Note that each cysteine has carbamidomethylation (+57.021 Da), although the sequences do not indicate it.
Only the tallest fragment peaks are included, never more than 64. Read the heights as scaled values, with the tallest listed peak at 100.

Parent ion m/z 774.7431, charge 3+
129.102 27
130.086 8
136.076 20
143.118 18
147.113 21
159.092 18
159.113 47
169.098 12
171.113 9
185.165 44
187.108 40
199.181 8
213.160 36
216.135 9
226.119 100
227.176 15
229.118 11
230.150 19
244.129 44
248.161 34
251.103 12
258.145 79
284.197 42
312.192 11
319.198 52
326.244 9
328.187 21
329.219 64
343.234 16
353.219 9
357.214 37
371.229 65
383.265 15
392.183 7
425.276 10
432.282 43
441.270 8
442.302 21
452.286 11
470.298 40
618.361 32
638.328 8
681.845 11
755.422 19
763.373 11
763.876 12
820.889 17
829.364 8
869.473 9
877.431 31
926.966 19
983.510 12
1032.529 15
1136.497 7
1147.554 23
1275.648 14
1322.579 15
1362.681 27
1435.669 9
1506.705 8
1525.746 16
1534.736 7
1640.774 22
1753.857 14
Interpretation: VSGLLVLDYSKDYNHWLATK (high)
Molecular formula: C108H164N26O31; Precursor mass error: +0.8 ppm; Cleavages seen: 17 of 19; Protein: Carbamoyl-phosphate synthase [ammonia], mitochondrial (CPS1, P31327); Protein positions: 128-147; Taxon: Homo sapiens
Peak identities: 226.119 = b3-18 | 258.145 = internal SGL | 371.229 = internal SGLL | 329.219 = a4 | 319.198 = y3 | 159.113 = a2 | 185.165 = internal LV-28 | 244.129 = b3 | 432.282 = y4 | 284.197 = internal GLL | 470.298 = b5 | 187.108 = b2 | 357.214 = b4 | 213.160 = internal LV | 248.161 = y2 | 618.361 = y5 | 877.431 = y14^2+ | 129.102 = y1-18 | 1362.681 = y11 | 1147.554 = y9 | 1640.774 = y13 | 328.187 = internal VLD | 147.113 = y1 | 442.302 = a5 | 136.076 = Imm-Y | 755.422 = y6 | 230.150 = y2-18 | 926.966 = y15^2+ | 159.092 = Imm-W | 143.118 = internal GL-28 | 820.889 = y13^2+ | 1525.746 = y12 | 227.176 = internal LL | 383.265 = internal GLLV | 1032.529 = y8 | 1275.648 = y10 | 1753.857 = y14 | 763.876 = y12^2+ isotope | 169.098 = b2-18 | 983.510 = y16^2+ | 251.103 = internal YS | 763.373 = y12^2+ | 681.845 = y11^2+ | 452.286 = b5-18 | 229.118 = internal LD | 216.135 = a3 | 326.244 = internal LLV | 171.113 = internal GL | 638.328 = y10^2+ | 199.181 = internal LL-28 | 441.270 = internal LVLD | 130.086 = y1-17 | 392.183 = internal LDY

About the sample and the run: The sample analysed here came from Homo sapiens. Sample conditions: clinical group: histologically normal; time: fetal; material: liver; extract: basic reversed-phase peptide fractionation; method: basic reversed-phase fractionation, LTQ Orbitrap Elite; fraction: 03. Digestion was done with trypsin. Fragmentation was carried out by HCD.